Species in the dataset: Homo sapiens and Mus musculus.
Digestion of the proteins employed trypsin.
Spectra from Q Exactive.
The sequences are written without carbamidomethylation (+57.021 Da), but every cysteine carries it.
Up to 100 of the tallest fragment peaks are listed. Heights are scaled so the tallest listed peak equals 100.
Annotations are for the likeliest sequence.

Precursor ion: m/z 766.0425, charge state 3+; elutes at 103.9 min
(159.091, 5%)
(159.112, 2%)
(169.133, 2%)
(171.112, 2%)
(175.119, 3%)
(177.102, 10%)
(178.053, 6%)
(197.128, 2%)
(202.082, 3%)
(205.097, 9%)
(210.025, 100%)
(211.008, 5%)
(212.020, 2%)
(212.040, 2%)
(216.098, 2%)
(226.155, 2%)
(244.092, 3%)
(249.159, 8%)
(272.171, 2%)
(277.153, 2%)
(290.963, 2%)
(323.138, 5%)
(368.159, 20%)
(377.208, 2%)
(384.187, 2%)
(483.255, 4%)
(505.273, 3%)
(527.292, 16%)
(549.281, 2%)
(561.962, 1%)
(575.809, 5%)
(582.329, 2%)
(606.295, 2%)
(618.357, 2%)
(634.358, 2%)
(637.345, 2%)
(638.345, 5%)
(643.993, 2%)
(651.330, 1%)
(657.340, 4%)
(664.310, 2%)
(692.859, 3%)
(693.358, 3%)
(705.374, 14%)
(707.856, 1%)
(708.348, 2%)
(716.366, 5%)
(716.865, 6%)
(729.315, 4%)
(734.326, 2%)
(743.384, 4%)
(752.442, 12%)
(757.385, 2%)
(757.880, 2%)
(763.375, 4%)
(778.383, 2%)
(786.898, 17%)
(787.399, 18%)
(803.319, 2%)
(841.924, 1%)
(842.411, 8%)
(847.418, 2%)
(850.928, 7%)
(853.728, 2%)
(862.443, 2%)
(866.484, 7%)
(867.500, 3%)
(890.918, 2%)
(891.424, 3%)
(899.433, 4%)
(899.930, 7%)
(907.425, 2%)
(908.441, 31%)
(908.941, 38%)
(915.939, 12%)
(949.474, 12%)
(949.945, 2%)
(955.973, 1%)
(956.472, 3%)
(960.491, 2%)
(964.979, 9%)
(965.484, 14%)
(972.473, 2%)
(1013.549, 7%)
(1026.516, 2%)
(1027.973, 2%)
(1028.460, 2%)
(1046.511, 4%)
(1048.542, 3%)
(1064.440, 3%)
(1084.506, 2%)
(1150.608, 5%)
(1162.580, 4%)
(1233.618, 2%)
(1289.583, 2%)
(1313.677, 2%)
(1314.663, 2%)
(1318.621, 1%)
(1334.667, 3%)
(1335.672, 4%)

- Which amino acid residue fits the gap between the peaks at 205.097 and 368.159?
  Observed difference: 163.062. Matching residue: tyrosine (Y). Residue mass: 163.063.

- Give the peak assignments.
  175.119 is y1 | 272.171 is y2 | 527.292 is y5 | 752.442 is y7 | 866.484 is y8 | 1013.549 is y9 | 1150.608 is y10 | 575.809 is y10(2+) | 1313.677 is y11 | 657.340 is y11(2+) | 692.859 is y12(2+) | 743.384 is y13(2+) | 786.898 is y14(2+) | 850.928 is y15(2+) | 908.441 is y16(2+) | 964.979 is y17(2+) | 1046.511 is y18(2+) | 205.097 is b2 | 368.159 is b3 | 778.383 is y14-17(2+) | 841.924 is y15-18(2+) | 842.411 is y15-17(2+) | 899.433 is y16-18(2+) | 899.930 is y16-17(2+) | 955.973 is y17-18(2+) | 956.472 is y17-17(2+) | 177.102 is a2 | 693.358 is y12(2+) isotope | 787.399 is y14(2+) isotope | 908.941 is y16(2+) isotope | 965.484 is y17(2+) isotope

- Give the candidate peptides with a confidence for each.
  GFYLN[Deamidated]QSTAYHFNPKPASPR
Confidence in the match: confident

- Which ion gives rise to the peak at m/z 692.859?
  mz=692.859; ion=y12(2+); description=the last 12 residues (AYHFNPKPASPR), charge 2+

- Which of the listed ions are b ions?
  b2 and b3.